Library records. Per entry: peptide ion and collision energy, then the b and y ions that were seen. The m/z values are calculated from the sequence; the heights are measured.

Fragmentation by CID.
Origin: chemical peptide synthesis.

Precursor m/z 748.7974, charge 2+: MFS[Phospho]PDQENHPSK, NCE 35
234.145 <2>(y2) 279.116 <12>(b2) 331.198 <38>(y3)
420.204 <8>(y7++) 446.115 <38>(b3) 468.257 <8>(y4)
477.717 <11>(y8++) 526.244 <90>(y9++) 543.167 <12>(b4)
582.299 <15>(y5) 583.702 <6>(b9++) 609.743 <41>(y10++)
632.229 <1>(b10++) 658.194 <31>(b5) 675.745 <6>(b11++)
683.277 <16>(y11++) 711.342 <17>(y6) 786.253 <2>(b6)
839.401 <38>(y7) 915.295 <3>(b7) 954.428 <3>(y8)
1029.338 <3>(b8) 1051.480 <100>(y9) 1166.397 <25>(b9)
1218.479 <5>(y10) 1365.547 <2>(y11)

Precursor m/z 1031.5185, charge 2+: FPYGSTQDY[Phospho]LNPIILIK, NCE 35
373.281 <19>(y3) 408.192 <5>(b3) 465.213 <5>(b4)
486.365 <14>(y4) 552.245 <3>(b5) 599.449 <3>(y5)
641.346 <1>(y10++) 653.293 <6>(b6) 696.502 <43>(y6)
705.376 <2>(y11++) 755.899 <3>(y12++) 781.352 <7>(b7)
799.415 <1>(y13++) 810.545 <19>(y7) 827.926 <3>(y14++)
896.378 <32>(b8) 909.458 <27>(y15++) 923.629 <17>(y8)
1139.408 <17>(b9) 1166.658 <30>(y9) 1252.492 <19>(b10)
1281.685 <25>(y10) 1366.535 <100>(b11) 1409.744 <2>(y11)
1463.588 <3>(b12) 1510.792 <15>(y12) 1576.672 <14>(b13)
1597.824 <10>(y13) 1654.845 <23>(y14) 1689.756 <24>(b14)
1802.840 <9>(b15) 1817.908 <9>(y15) 1915.924 <2>(b16)

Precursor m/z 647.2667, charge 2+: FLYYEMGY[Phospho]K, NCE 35
261.160 <19>(b2) 390.142 <3>(y2) 424.223 <14>(b3)
447.164 <12>(y3) 517.190 <15>(y7++) 578.204 <17>(y4)
587.286 <5>(b4) 707.247 <17>(y5) 716.329 <7>(b5)
847.370 <7>(b6) 870.310 <45>(y6) 904.391 <2>(b7)
1033.374 <100>(y7) 1146.458 <3>(y8) 1147.421 <5>(b8)

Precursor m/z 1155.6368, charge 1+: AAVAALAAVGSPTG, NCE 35
384.224 <2>(b5) 497.308 <7>(b6) 568.345 <16>(b7)
588.299 <4>(y7) 639.382 <45>(b8) 659.336 <2>(y8)
738.451 <78>(b9) 795.472 <31>(b10) 882.504 <100>(b11)
1080.605 <8>(b13)

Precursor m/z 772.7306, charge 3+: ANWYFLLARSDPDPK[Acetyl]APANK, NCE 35
261.156 <3>(y2) 332.193 <1>(y3) 372.167 <15>(b3)
384.224 <45>(y7++) 429.246 <40>(y4) 441.738 <5>(y8++)
500.283 <20>(y5) 535.230 <8>(b4) 547.777 <11>(y10++)
568.306 <23>(b9++) 591.293 <19>(y11++) 611.822 <8>(b10++)
669.336 <100>(b11++) 670.388 <17>(y6) 682.298 <19>(b5)
704.863 <91>(y13++) 717.862 <12>(b12++) 761.405 <88>(y14++)
767.441 <19>(y7) 795.382 <9>(b6) 817.947 <48>(y15++)
823.902 <6>(b14++) 882.468 <15>(y8) 891.481 <95>(y16++)
908.466 <35>(b7) 944.473 <72>(b16++) 973.013 <69>(y17++)
979.504 <56>(b8) 992.999 <9>(b17++) 1028.518 <44>(b18++)
1066.052 <80>(y18++) 1085.539 <12>(b19++) 1094.548 <13>(y10)
1123.074 <2>(y19++) 1135.605 <7>(b9) 1181.580 <20>(y11)
1222.637 <7>(b10) 1337.664 <39>(b11) 1549.743 <12>(b13)

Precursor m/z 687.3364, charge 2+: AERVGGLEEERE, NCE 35
304.162 <23>(y2) 342.195 <3>(b7++) 357.188 <14>(b3)
431.201 <10>(y7++) 433.204 <56>(y3) 456.257 <6>(b4)
471.238 <4>(b9++) 509.246 <6>(y9++) 513.278 <4>(b5)
535.759 <3>(b10++) 562.247 <21>(y4) 570.299 <7>(b6)
587.297 <100>(y10++) 613.810 <39>(b11++) 804.373 <4>(y6)
812.426 <37>(b8) 861.395 <9>(y7) 918.416 <37>(y8)
941.469 <71>(b9) 1017.485 <29>(y9) 1070.511 <27>(b10)

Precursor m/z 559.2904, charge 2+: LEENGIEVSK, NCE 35
234.145 <13>(y2) 243.134 <44>(b2) 333.213 <9>(y3)
372.177 <8>(b3) 373.706 <2>(y7++) 438.227 <3>(y8++)
462.256 <26>(y4) 486.219 <10>(b4) 502.748 <8>(y9++)
543.241 <4>(b5) 575.340 <7>(y5) 632.361 <18>(y6)
656.325 <5>(b6) 746.404 <28>(y7) 785.368 <4>(b7)
875.447 <100>(y8) 884.436 <6>(b8) 971.468 <2>(b9)
1004.490 <8>(y9)

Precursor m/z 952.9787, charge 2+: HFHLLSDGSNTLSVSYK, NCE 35
285.135 <13>(b2) 310.176 <3>(y2) 397.208 <25>(y3)
422.194 <3>(b3) 496.277 <7>(y4) 499.761 <1>(y9++)
528.272 <1>(y10++) 535.278 <19>(b4) 583.309 <26>(y5)
585.786 <1>(y11++) 605.286 <3>(b11++) 648.362 <34>(b5)
661.828 <6>(b12++) 696.393 <18>(y6) 705.344 <6>(b13++)
735.394 <11>(b6) 754.878 <3>(b14++) 797.440 <10>(y7)
798.394 <8>(b15++) 810.915 <84>(y15++) 850.421 <58>(b7)
879.926 <10>(b16++) 884.449 <30>(y16++) 907.442 <9>(b8)
911.483 <15>(y8) 994.474 <7>(b9) 998.515 <9>(y9)
1055.537 <89>(y10) 1108.517 <7>(b10) 1170.564 <33>(y11)
1209.565 <9>(b11) 1257.596 <100>(y12) 1322.649 <20>(b12)
1370.680 <94>(y13) 1409.681 <6>(b13) 1483.764 <50>(y14)
1508.749 <34>(b14) 1595.781 <7>(b15) 1620.823 <78>(y15)
1758.845 <3>(b16) 1767.891 <3>(y16)

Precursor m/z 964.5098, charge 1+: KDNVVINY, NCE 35
296.124 <1>(y2) 358.172 <3>(b3) 409.208 <2>(y3)
457.241 <18>(b4) 508.277 <1>(y4) 556.309 <50>(b5)
607.345 <2>(y5) 669.393 <100>(b6) 721.388 <6>(y6)
783.436 <35>(b7) 836.415 <3>(y7)

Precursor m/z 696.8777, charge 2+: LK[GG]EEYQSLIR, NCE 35
288.203 <9>(y2) 356.229 <16>(b2) 401.287 <6>(y3)
453.222 <3>(b6++) 454.745 <1>(y7++) 485.272 <17>(b3)
488.319 <22>(y4) 519.267 <2>(y8++) 614.314 <9>(b4)
616.378 <16>(y5) 640.336 <44>(y9++) 777.378 <7>(b5)
779.441 <25>(y6) 905.436 <9>(b6) 908.484 <28>(y7)
992.468 <3>(b7) 1037.526 <100>(y8) 1105.552 <8>(b8)
1218.636 <8>(b9)

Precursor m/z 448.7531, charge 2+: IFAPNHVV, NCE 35
261.160 <58>(b2) 318.677 <8>(y6++) 332.197 <35>(b3)
340.679 <1>(b6++) 390.214 <20>(b7++) 392.211 <3>(y7++)
565.309 <50>(y5) 636.346 <100>(y6) 680.352 <2>(b6)
779.420 <3>(b7) 783.415 <6>(y7)

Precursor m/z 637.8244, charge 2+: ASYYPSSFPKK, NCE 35
303.684 <23>(y5++) 322.140 <10>(b3) 372.261 <6>(y3)
395.727 <5>(y7++) 477.258 <6>(y8++) 485.203 <6>(b4)
519.329 <3>(y4) 558.790 <18>(y9++) 602.306 <9>(y10++)
606.361 <2>(y5) 693.393 <4>(y6) 790.446 <100>(y7)
903.388 <3>(b8) 953.509 <17>(y8) 1116.572 <3>(y9)

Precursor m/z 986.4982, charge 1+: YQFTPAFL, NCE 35
279.170 <3>(y2) 292.129 <3>(b2) 439.198 <3>(b3)
447.260 <100>(y4) 540.245 <13>(b4) 548.308 <15>(y5)
637.298 <1>(b5) 695.376 <15>(y6) 708.335 <19>(b6)
855.404 <97>(b7)

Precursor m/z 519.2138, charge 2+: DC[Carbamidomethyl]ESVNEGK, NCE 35
204.134 <8>(y2) 273.648 <2>(y5++) 276.065 <37>(b2)
333.177 <8>(y3) 405.107 <23>(b3) 447.220 <39>(y4)
461.700 <16>(y8++) 492.139 <14>(b4) 546.288 <16>(y5)
591.208 <7>(b5) 633.320 <71>(y6) 705.251 <8>(b6)
762.363 <100>(y7) 834.293 <9>(b7) 891.315 <2>(b8)